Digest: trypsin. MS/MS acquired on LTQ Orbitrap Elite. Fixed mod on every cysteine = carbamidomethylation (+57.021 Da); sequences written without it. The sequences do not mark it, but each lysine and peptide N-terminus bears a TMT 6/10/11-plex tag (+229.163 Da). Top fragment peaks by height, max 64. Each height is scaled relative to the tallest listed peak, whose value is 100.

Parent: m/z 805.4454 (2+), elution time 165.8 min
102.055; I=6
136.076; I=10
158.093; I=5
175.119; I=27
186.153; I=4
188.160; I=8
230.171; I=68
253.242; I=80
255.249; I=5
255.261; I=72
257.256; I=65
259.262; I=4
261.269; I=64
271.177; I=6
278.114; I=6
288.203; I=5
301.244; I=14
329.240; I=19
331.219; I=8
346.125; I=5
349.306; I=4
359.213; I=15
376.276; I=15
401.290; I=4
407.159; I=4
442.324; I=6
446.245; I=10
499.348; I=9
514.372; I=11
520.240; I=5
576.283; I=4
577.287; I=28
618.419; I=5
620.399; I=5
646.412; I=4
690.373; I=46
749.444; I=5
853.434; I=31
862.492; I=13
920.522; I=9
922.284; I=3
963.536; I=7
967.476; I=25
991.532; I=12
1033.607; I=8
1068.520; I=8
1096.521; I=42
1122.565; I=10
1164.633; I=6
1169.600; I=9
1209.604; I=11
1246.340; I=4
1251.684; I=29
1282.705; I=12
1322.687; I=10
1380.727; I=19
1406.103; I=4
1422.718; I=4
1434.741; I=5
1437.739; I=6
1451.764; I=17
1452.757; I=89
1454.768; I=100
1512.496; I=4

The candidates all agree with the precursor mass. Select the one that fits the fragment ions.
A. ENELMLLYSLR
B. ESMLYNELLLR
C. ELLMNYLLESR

ESMLYNELLLR, listed as B. The counts of b and y ions that match are 5 for A, 16 for B and 3 for C.

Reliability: 99%
Peak labels: 230.17 [intact tag] | 690.37 [b4] | 1096.52 [b7] | 853.43 [b5] | 1251.68 [y10] | 577.29 [b3] | 175.12 [y1] | 967.48 [b6] | 359.21 [b1] | 514.37 [y4] | 1209.60 [b8] | 136.08 [immonium Y] | 446.25 [b2] | 1322.69 [b9] | 920.52 [y7] | 1068.52 [a7] | 1033.61 [y8] | 331.22 [a1] | 102.06 [immonium E] | 271.18 [y2-NH3] | 158.09 [y1-NH3] | 520.24 [internal-LYNE] | 288.20 [y2] | 407.16 [internal-YNE] | 401.29 [y3]
Likely co-fragmented peptide: VLGFTDEMIK/2 at m/z 805.97, with 376.28 [y1] | 442.32 [b2] | 499.35 [b3] | 620.40 [y3] | 646.41 [b4] | 749.44 [y4] | 862.49 [b6] | 991.53 [b7] | 1122.57 [b8]